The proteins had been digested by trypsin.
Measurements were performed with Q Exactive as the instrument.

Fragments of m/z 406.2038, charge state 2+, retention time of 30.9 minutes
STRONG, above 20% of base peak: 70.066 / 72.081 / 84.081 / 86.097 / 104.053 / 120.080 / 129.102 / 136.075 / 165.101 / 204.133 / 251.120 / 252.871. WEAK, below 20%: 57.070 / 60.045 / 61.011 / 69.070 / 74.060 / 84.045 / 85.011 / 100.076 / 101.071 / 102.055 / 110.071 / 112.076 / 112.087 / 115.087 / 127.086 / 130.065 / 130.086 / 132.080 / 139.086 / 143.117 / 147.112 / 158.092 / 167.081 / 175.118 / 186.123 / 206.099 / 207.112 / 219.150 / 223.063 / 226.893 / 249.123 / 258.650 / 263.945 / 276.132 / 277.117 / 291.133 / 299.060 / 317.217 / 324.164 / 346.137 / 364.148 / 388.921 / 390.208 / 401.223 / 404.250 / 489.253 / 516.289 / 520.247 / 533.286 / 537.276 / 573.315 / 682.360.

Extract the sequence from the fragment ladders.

Neutral mass 810.393 Da (precursor m/z 406.2038, 2+).

Reading from the C-terminal end, the y series starts at water plus a proton (19.018):
y1 147.112: +128.094 = K
y2 204.133: +57.021 = G
y3 317.217: +113.084 = L/I
y4 404.250: +87.033 = S
y5 533.286: +129.036 = E
MH+ minus the last y ion: 278.11 = tentatively F + M, order unknown

Reading, N- to C-terminus: {278.11}ESLGK (unresolved stretches are given as masses). Any L could be I.

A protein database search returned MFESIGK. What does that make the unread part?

MF accounts for the 278.11 gap (calc. 278.109).
Its calculated mass is 810.395 Da, and the precursor gives 810.393.

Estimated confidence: almost certain, 99%
Fragment matches:
- 60.045: immonium S
- 84.045: immonium E-H2O
- 84.081: immonium K-NH3
- 86.097: immonium L/I
- 102.055: immonium E
- 104.053: immonium M
- 120.080: immonium F
- 129.102: y1-H2O+
- 130.086: y1-NH3+
- 147.112: y1+
- 186.123: y2-H2O+
- 204.133: y2+
- 251.120: a2+
- 317.217: y3+
- 346.137: int FES-H2O
- 364.148: int FES
- 404.250: y4+
- 533.286: y5+